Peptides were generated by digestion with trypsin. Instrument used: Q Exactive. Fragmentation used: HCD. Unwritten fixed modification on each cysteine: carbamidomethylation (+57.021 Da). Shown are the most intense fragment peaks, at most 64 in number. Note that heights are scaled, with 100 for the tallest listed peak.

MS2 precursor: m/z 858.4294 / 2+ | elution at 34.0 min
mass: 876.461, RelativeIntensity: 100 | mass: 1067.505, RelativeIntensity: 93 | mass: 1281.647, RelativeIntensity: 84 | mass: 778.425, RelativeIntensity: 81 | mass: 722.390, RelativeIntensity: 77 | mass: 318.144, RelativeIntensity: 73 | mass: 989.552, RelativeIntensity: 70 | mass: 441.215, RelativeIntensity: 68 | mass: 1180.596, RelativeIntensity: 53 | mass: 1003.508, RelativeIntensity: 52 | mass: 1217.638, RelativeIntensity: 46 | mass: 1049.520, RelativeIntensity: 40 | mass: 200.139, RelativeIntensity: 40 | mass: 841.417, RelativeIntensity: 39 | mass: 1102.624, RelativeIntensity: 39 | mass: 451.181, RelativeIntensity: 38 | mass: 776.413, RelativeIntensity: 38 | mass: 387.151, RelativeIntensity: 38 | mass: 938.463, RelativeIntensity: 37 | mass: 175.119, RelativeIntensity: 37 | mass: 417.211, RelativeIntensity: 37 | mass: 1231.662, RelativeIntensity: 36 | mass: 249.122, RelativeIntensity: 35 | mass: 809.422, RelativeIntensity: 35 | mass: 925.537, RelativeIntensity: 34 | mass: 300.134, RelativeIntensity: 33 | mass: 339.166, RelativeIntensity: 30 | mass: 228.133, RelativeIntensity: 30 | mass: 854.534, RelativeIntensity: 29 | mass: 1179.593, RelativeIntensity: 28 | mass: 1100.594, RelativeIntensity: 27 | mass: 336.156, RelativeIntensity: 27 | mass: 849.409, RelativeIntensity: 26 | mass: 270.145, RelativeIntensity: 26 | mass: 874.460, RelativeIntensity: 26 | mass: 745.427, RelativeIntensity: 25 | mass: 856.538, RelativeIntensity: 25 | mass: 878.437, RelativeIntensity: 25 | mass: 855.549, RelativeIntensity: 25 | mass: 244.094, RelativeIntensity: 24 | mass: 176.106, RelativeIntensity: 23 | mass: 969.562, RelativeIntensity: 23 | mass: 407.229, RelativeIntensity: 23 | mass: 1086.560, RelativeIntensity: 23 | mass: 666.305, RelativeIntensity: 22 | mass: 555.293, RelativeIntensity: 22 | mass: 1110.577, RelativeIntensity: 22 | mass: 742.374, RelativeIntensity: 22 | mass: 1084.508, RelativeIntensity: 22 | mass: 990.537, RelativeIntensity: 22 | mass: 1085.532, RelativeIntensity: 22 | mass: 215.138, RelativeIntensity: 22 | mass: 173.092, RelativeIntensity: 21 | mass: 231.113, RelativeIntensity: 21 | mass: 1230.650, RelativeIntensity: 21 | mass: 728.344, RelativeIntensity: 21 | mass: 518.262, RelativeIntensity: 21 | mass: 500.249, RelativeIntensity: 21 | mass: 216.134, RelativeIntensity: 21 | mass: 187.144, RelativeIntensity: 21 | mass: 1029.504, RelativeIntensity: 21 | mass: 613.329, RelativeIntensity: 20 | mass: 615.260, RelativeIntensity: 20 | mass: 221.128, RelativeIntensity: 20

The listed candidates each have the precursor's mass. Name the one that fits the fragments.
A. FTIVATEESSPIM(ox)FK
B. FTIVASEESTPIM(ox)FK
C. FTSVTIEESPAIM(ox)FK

Which one? C, FTSVTIEESPAIM(ox)FK.

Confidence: high
Peak labels:
221.13  a2
231.11  b2-H2O
249.12  b2
318.14  b3-H2O
336.16  b3
417.21  b4-H2O
441.22  y3
518.26  b5-H2O
722.39  y6
745.43  y7-CH4SO
809.42  y7
874.46  y8-CH4SO
938.46  y8
1003.51  y9-CH4SO
1067.51  y9
1180.60  y10
1217.64  y11-CH4SO
1281.65  y11